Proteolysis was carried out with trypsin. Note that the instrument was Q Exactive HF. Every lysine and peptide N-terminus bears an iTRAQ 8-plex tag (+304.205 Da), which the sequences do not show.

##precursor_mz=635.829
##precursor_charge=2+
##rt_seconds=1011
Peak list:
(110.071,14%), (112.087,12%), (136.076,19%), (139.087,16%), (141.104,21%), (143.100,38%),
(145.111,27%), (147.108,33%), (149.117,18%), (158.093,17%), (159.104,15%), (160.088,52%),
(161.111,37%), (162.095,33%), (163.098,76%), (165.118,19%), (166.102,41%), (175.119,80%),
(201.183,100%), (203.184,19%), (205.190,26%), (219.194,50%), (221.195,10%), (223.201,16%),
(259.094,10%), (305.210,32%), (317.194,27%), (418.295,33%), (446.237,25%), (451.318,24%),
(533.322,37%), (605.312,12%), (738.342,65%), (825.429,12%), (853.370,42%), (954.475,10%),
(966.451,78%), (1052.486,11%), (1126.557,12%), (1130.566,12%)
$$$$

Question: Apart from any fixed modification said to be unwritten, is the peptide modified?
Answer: Modifications to report: none.

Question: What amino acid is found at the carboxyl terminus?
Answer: Residue: arginine (R).

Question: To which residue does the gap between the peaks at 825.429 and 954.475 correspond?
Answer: For a gap of 129.046, the match is glutamate (E), with residue mass 129.043.

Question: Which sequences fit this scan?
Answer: IDYEEAAR
Chance of being right: 99%

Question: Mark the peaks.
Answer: 175.119 = y1, 317.194 = y3, 446.237 = y4, 738.342 = y6, 853.370 = y7, 418.295 = b1, 533.322 = b2, 825.429 = b4, 954.475 = b5, 158.093 = y1-17, 112.087 = imm(R-17), 136.076 = imm(Y), 305.210 = tag ion

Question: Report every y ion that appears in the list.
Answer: y1, y3, y4, y6 and y7.

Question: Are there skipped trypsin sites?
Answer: There are none.

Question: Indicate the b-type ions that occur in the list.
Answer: b1, b2, b4 and b5.